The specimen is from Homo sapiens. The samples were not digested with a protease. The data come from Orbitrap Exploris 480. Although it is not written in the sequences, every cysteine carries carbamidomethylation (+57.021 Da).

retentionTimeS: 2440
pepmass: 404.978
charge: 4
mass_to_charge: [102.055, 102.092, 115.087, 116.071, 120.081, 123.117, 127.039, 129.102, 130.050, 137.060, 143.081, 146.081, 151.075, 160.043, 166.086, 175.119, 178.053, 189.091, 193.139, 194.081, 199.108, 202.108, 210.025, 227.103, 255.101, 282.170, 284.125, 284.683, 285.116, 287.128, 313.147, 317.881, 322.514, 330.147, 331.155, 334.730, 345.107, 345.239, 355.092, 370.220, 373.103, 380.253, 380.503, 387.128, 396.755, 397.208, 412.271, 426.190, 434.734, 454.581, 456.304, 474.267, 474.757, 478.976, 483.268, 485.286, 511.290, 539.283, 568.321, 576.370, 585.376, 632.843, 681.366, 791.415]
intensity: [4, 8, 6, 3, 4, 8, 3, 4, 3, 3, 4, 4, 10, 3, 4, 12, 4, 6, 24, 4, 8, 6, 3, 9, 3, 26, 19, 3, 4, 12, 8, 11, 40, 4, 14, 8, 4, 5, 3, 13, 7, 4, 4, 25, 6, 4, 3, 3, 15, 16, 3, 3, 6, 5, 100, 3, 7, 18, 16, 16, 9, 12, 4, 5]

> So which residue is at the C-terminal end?
Residue: arginine (R).

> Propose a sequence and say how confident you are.
AALPEGLPEASRLHR
Match probability: 0.99
Lower-ranked matches: none

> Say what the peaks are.
102.06 = imm E; 115.09 = a2; 143.08 = b2; 175.12 = y1; 199.11 = int PE-28; 227.10 = int PE; 284.13 = int PEG; 322.51 = y8^3; 370.22 = y6^2; 397.21 = int LPEG; 454.58 = y12^3; 474.27 = y8-18^2; 474.76 = y8-17^2; 483.27 = y8^2; 511.29 = a6; 539.28 = b6; 568.32 = y10^2; 632.84 = y11^2; 681.37 = y12^2

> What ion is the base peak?
m/z 483.268 is labelled y8^2, which refers to the last 8 residues (PEASRLHR), charge 2+.

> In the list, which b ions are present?
b2 and b6.

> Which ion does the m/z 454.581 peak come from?
m/z: 454.581 | Ion: y12^3 | Description: the last 12 residues (PEGLPEASRLHR), charge 3+